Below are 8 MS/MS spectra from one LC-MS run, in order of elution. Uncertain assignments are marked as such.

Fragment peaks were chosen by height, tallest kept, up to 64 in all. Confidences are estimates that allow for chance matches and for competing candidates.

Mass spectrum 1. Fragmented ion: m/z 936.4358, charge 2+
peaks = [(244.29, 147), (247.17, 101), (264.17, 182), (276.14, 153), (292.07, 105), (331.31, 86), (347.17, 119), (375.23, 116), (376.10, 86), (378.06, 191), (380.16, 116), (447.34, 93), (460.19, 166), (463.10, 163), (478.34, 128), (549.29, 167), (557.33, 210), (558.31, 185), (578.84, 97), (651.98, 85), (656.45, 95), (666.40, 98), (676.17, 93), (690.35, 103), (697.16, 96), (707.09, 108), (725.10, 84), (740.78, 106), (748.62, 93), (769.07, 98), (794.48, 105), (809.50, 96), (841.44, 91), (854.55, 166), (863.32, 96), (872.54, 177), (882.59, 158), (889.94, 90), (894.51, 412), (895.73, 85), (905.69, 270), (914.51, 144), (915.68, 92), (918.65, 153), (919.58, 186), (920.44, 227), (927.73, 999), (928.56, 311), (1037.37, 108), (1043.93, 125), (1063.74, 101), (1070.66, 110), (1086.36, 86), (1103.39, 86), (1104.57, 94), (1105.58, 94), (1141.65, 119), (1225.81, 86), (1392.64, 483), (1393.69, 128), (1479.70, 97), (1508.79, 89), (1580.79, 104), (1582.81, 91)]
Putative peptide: unassigned

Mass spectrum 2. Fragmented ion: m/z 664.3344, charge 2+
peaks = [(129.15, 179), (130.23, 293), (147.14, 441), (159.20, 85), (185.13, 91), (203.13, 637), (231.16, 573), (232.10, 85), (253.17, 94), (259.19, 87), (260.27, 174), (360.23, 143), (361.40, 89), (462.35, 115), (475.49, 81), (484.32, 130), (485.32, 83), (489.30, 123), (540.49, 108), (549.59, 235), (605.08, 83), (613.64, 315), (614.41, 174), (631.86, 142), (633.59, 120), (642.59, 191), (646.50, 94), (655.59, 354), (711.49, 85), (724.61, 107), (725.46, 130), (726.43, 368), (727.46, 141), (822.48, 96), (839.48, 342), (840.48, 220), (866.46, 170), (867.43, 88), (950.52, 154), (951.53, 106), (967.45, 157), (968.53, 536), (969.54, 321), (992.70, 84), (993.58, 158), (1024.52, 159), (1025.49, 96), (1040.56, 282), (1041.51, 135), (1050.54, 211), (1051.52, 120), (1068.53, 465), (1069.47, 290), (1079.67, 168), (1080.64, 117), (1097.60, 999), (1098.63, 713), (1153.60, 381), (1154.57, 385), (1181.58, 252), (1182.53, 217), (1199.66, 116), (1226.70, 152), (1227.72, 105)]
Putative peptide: TEEELLETTLK with a sodium ion in place of a proton (+21.982 Da) (unlocalised) (prob. 0.90)
What each peak is: 147.14 -> y1, 260.27 -> y2, 462.35 -> y4, 726.43 -> y6, 839.48 -> y7, 968.53 -> y8, 1097.60 -> y9, 549.59 -> y9 2+, 1226.70 -> y10, 613.64 -> y10 2+, 231.16 -> b2, 360.23 -> b3, 489.30 -> b4, 866.46 -> b7, 967.45 -> b8, 1068.53 -> b9, 1181.58 -> b10, 129.15 -> y1-H2O, 822.48 -> y7-NH3, 950.52 -> y8-H2O, 1050.54 -> b9-H2O, 203.13 -> a2, 655.59 -> prec-H2O 2+, 727.46 -> y6 isotope, 840.48 -> y7 isotope, 867.43 -> b7 isotope, 969.54 -> y8 isotope, 1051.52 -> b9-H2O isotope, 1069.47 -> b9 isotope, 1098.63 -> y9 isotope, 1182.53 -> b10 isotope, 1227.72 -> y10 isotope

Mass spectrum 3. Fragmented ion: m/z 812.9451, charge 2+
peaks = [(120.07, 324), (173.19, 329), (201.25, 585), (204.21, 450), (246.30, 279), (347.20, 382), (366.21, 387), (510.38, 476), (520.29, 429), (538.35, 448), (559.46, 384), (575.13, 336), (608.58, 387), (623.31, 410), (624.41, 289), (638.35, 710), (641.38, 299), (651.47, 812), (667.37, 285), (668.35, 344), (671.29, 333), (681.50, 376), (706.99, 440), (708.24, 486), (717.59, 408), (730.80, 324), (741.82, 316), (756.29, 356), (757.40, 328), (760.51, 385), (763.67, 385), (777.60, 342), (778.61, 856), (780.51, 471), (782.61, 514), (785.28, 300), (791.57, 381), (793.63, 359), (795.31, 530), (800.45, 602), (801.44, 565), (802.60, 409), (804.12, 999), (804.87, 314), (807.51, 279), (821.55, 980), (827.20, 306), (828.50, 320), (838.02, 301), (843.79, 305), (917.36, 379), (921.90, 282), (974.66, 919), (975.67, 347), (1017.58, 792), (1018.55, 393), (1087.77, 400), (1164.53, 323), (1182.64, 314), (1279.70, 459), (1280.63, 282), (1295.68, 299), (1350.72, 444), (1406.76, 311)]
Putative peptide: GGQTH[Carbamidomethyl]LGLPVFNTVK (prob. 0.90)
Chemical formula: C73H117N21O21 | Monoisotopic mass: 1623.8733 Da | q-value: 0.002
What each peak is: 246.30 -> y2, 347.20 -> y3, 608.58 -> y5, 917.36 -> y8, 974.66 -> y9, 1087.77 -> y10, 641.38 -> y11 2+, 756.29 -> y13 2+, 538.35 -> b5, 651.47 -> b6, 708.24 -> b7, 821.55 -> b8, 1017.58 -> b10, 1164.53 -> b11, 520.29 -> b5-H2O, 804.12 -> prec-H2O 2+, 120.07 -> F immonium, 975.67 -> y9 isotope, 1018.55 -> b10 isotope

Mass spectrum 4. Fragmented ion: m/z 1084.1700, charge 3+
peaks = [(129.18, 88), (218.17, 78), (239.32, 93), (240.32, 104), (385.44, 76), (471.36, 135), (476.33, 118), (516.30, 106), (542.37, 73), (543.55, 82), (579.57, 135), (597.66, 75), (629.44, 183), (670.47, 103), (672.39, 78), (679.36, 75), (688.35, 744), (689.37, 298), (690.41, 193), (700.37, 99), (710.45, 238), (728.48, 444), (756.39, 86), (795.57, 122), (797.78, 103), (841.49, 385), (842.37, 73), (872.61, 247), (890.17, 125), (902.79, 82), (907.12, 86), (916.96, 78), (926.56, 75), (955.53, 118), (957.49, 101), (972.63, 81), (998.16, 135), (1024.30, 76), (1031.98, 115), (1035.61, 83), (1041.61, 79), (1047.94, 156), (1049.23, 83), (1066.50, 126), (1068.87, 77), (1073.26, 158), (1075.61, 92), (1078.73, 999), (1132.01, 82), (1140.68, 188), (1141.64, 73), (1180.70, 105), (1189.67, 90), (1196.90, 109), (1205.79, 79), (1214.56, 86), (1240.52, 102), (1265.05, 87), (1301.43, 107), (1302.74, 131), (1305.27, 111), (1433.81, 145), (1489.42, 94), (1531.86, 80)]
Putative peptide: QKQEEESLGQVTDQVEVNAQNSVPDEEAK with a sodium ion in place of a proton (+21.982 Da) (unlocalised) (prob. 0.90)
What each peak is: 218.17 -> y2, 476.33 -> y4, 688.35 -> y6, 1301.43 -> y12, 890.17 -> y16 2+, 998.16 -> y18 2+, 1047.94 -> y19 2+, 1196.90 -> y22 2+, 1240.52 -> y23 2+, 1433.81 -> y26 2+, 1041.61 -> y28 3+, 972.63 -> b8, 579.57 -> b10 2+, 679.36 -> b12 2+, 1132.01 -> b20 2+, 955.53 -> b8-NH3, 916.96 -> b16-H2O 2+, 129.18 -> b2 2+ or y1-H2O, 841.49 -> b15-H2O 2+ or b7-H2O, 689.37 -> y6 isotope

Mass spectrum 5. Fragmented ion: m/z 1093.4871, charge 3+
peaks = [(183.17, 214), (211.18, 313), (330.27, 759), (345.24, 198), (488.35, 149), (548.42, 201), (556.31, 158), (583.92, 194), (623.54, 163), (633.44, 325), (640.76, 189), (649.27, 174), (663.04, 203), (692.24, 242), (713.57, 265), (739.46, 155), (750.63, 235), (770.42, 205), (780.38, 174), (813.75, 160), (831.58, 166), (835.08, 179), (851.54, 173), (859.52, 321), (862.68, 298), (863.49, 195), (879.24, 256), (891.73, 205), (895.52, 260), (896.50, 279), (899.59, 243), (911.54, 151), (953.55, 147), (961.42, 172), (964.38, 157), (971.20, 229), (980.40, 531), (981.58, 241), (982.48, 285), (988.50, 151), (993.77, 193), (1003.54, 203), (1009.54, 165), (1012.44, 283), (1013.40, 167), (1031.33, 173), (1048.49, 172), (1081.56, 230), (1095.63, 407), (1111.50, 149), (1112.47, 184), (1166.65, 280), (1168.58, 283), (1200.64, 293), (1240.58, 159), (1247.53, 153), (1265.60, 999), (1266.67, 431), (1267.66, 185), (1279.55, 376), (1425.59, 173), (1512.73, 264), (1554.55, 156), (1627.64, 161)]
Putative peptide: KPADDQDPIDALSGDLDSC[Carbamidomethyl]PSTTETSQN[Deamidated]TAK (prob. 0.75); else KPADDQDPIDALSGDLDSC[Carbamidomethyl]PSTTETSQ[Deamidated]NTAK (prob. 0.15)
The peaks do not settle the modification site.
What each peak is, assuming the first: 649.27 -> y6, 750.63 -> y7, 879.24 -> y8, 980.40 -> y9, 1081.56 -> y10, 1168.58 -> y11, 1265.60 -> y12, 633.44 -> y12 2+, 1425.59 -> y13, 713.57 -> y13 2+, 1512.73 -> y14, 1627.64 -> y15, 770.42 -> b7, 1095.63 -> b10, 548.42 -> b10 2+, 1166.65 -> b11, 583.92 -> b11 2+, 1279.55 -> b12, 1200.64 -> b23 2+, 1247.53 -> y12-H2O, 981.58 -> y9 isotope, 1266.67 -> y12 isotope

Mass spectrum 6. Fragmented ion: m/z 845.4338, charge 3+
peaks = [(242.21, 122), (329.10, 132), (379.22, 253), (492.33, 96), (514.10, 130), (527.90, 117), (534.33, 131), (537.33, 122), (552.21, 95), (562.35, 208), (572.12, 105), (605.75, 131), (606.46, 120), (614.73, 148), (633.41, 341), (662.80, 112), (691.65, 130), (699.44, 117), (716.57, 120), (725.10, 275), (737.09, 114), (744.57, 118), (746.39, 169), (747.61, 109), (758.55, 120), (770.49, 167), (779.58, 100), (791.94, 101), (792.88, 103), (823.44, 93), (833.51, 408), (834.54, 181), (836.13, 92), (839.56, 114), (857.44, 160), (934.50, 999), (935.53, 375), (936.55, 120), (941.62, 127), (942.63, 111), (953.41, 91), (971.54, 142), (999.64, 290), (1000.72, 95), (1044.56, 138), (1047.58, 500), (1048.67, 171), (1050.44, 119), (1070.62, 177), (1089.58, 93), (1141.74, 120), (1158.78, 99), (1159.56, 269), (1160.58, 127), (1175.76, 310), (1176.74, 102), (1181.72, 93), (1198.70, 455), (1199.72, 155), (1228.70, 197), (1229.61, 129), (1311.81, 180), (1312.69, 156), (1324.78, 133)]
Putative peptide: AEHTIFASNTSSLQITSIANATTR (prob. 0.99)
Chemical formula: C107H176N32O39 | Monoisotopic mass: 2533.2772 Da | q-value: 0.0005
What each peak is: 562.35 -> y5, 633.41 -> y6, 746.39 -> y7, 833.51 -> y8, 934.50 -> y9, 1047.58 -> y10, 1175.76 -> y11, 699.44 -> b6, 770.49 -> b7, 857.44 -> b8, 971.54 -> b9, 1159.56 -> b11, 744.57 -> b14 2+, 534.33 -> b5-H2O, 791.94 -> b15-H2O 2+, 1070.62 -> b21-H2O 2+, 834.54 -> y8 isotope, 935.53 -> y9 isotope, 1160.58 -> b11 isotope, 1176.74 -> y11 isotope

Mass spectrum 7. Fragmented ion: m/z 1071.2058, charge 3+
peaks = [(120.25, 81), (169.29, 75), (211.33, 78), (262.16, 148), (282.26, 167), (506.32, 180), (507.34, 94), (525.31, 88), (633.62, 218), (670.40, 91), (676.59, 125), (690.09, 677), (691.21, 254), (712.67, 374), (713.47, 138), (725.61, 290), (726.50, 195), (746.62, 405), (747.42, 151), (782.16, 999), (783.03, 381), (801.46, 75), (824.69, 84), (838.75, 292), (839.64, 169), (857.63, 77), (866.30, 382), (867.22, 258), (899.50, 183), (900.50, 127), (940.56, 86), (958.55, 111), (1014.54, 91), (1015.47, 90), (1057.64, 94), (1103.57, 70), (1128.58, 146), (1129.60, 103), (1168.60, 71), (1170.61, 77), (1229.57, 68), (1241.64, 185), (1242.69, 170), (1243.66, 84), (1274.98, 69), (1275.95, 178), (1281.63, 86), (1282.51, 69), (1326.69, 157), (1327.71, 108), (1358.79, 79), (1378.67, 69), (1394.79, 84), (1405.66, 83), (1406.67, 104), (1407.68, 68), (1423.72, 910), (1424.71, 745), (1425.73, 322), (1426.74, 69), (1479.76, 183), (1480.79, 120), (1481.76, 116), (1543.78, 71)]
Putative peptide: IPAIC[Carbamidomethyl]DMPTELHIALLPPSQN[Deamidated]SNTLYSSK (prob. 0.55); else IPAIC[Carbamidomethyl]DMPTELHIALLPPSQNSN[Deamidated]TLYSSK (prob. 0.35)
The peaks do not settle the modification site.
What each peak is, assuming the first: 899.50 -> y8, 1014.54 -> y9, 1229.57 -> y11, 1326.69 -> y12, 1423.72 -> y13, 712.67 -> y13 2+, 211.33 -> b2, 282.26 -> b3, 670.40 -> b6, 801.46 -> b7, 1128.58 -> b10, 1241.64 -> b11, 1378.67 -> b12, 690.09 -> b12 2+, 746.62 -> b13 2+, 782.16 -> b14 2+, 838.75 -> b15 2+, 1405.66 -> y13-H2O, 1406.67 -> y13-NH3, 900.50 -> y8 isotope, 1129.60 -> b10 isotope, 1242.69 -> b11 isotope, 1327.71 -> y12 isotope, 1407.68 -> y13-NH3 isotope, 1424.71 -> y13 isotope

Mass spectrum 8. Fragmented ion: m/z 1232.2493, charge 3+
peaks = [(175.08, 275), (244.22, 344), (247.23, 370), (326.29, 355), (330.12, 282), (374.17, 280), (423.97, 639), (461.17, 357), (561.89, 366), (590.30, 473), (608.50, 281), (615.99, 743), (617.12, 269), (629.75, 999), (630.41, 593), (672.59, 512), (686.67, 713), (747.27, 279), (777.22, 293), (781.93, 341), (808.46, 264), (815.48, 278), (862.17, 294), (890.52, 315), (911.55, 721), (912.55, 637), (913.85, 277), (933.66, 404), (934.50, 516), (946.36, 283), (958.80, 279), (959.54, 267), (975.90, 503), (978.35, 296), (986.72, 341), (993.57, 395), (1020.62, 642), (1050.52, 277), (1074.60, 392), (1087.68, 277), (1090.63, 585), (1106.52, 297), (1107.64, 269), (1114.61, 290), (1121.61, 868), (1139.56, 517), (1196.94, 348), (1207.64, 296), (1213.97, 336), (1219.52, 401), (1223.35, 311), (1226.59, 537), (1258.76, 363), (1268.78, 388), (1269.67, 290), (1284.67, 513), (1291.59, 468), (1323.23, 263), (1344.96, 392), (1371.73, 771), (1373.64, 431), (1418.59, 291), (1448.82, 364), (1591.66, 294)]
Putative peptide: HC[Carbamidomethyl]QHAIVFQHIPLFLESIDEDDDYYFNLSK as its M+1 isotope (prob. 0.90)
Chemical formula: C169H241N41O51S | Monoisotopic mass: 3692.7246 Da | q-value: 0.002
What each peak is: 461.17 -> y4, 608.50 -> y5, 934.50 -> y7, 1090.63 -> y27 3+, 747.27 -> b6, 374.17 -> b6 2+, 423.97 -> b7 2+, 993.57 -> b8, 1121.61 -> b9, 1258.76 -> b10, 1371.73 -> b11, 1323.23 -> b22 2+, 330.12 -> y3-NH3

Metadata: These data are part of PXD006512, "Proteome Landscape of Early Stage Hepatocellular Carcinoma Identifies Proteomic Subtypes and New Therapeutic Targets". The sample comes from Homo sapiens. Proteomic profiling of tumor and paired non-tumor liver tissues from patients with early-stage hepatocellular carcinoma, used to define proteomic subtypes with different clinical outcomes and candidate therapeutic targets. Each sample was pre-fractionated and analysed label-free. The digestion used trypsin. Acquisition: HCD on Orbitrap Fusion. Low-resolution MS/MS; allow 0.5 m/z on fragment masses.